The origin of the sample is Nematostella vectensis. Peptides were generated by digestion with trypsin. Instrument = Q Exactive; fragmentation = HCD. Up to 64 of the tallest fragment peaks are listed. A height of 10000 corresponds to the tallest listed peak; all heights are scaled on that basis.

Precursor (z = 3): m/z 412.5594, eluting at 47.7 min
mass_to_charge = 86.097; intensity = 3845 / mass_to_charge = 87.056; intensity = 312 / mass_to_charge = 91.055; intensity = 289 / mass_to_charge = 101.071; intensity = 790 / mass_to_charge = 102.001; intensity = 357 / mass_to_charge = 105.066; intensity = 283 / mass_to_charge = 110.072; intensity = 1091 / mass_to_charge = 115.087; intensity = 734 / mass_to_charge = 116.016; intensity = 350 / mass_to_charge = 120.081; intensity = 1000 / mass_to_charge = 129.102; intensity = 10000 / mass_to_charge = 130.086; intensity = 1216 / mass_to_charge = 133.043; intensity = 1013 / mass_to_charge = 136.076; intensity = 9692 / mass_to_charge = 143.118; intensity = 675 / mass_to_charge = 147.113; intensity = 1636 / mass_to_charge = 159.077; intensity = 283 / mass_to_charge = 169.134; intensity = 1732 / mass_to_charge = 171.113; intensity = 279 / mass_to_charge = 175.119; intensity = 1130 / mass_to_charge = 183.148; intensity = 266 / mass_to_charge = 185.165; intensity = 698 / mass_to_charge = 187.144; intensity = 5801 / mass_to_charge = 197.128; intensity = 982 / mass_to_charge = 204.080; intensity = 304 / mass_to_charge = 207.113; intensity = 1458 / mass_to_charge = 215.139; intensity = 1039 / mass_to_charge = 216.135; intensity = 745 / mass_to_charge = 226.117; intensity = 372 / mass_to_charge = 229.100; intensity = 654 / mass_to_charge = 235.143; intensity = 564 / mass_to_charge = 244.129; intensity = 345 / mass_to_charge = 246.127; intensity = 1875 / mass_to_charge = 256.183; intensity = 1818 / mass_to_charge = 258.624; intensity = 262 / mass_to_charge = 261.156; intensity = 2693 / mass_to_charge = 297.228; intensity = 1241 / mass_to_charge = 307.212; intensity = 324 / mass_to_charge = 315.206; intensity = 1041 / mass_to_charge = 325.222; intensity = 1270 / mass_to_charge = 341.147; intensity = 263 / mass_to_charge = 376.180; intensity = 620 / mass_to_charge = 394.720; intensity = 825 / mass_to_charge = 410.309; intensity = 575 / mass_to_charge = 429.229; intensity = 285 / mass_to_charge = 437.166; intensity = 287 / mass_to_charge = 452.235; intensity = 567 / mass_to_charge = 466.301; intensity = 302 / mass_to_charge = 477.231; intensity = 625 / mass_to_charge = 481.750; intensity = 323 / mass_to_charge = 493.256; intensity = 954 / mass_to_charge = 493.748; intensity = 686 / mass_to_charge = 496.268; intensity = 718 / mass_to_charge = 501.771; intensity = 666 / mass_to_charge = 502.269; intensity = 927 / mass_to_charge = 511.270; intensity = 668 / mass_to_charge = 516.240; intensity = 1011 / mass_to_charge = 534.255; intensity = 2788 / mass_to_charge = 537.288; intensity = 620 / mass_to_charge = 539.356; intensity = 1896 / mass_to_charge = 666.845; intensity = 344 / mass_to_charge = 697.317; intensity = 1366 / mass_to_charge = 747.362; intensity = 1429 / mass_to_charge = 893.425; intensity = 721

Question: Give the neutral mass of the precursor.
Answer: In daltons, 1234.656, from (m/z − 1.00728) × 3.

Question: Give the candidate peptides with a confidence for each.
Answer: TLKPVYGTDNK (prob. 0.99)

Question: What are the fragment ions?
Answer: 129.10 = y1-18; 136.08 = Imm-Y; 187.14 = a2; 86.10 = Imm-L/I; 534.26 = y5; 261.16 = y2; 539.36 = b5; 147.11 = y1; 697.32 = y6; 325.22 = b3-18; 130.09 = y1-17; 215.14 = b2; 516.24 = y5-18; 197.13 = b2-18; 502.27 = y9-18^2+; 511.27 = y9^2+; 477.23 = y4; 376.18 = y3; 244.13 = y2-17; 87.06 = Imm-N; 437.17 = int(YGTD); 159.08 = int(GT); 258.62 = y5-18^2+

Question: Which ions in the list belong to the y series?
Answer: y1, y2, y3, y4, y5, y6 and y9.

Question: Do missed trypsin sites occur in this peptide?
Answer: No.